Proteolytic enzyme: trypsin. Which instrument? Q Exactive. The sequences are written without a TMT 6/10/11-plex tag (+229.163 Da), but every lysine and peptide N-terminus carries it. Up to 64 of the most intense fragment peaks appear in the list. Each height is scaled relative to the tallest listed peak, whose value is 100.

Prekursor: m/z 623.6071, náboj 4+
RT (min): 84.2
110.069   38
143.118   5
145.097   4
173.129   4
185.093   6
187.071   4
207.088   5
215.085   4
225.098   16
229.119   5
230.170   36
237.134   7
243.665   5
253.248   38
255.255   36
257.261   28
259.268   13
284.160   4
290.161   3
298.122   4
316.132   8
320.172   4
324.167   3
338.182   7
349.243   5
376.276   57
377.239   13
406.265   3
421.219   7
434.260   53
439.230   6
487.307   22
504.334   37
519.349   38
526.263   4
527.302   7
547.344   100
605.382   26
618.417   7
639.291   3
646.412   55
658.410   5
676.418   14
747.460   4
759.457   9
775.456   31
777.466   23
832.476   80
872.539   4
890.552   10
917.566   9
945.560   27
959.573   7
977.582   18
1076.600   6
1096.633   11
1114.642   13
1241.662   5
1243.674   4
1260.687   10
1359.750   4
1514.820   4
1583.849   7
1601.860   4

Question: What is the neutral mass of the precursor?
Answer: 2490.399 Da, which is the difference m/z − 1.00728 multiplied by 4.

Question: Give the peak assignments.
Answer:
376.276  y1 +K
504.334  y2 +Q
605.382  y3 +T
676.418  y4 +A
777.466  y5 +T
890.552  y6 +I
977.582  y7 +S
1114.642  y8 +H
377.239  b1 +F
434.260  b2 +G
547.344  b3 +I
646.412  b4 +V
775.456  b5 +E
832.476  b6 +G
945.560  b7 +L
1076.600  b8 +M
1514.820  b12
1601.860  b13 +S
487.307  y2-NH3
658.410  y4-H2O
759.457  y5-H2O
872.539  y6-H2O
959.573  y7-H2O
1096.633  y8-H2O
1260.687  b10-H2O
1359.750  b11-H2O
1583.849  b13-H2O
349.243  a1
406.265  a2
519.349  a3
618.417  a4
747.460  a5
917.566  a7
187.071  internal EG
207.088  internal HS-H2O
225.098  internal HS
229.119  internal VE
237.134  internal VH
320.172  internal TVH-H2O
324.167  internal VHS
338.182  internal TVH
439.230  internal TTVH
230.170  cleaved tag

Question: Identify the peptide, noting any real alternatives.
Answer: FGIVEGLMTTVHSITATQK, 0.90; else FGIVEGLMSTIHSITATQK, 0.10

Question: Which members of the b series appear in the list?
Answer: b1, b2, b3, b4, b5, b6, b7, b8, b12 and b13.

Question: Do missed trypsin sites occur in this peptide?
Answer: None.

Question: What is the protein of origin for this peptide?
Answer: Glyceraldehyde-3-phosphate dehydrogenase, cytosolic (GAPC1, P34922, Pisum sativum), residues 171 to 189 (shared; other genes: 5).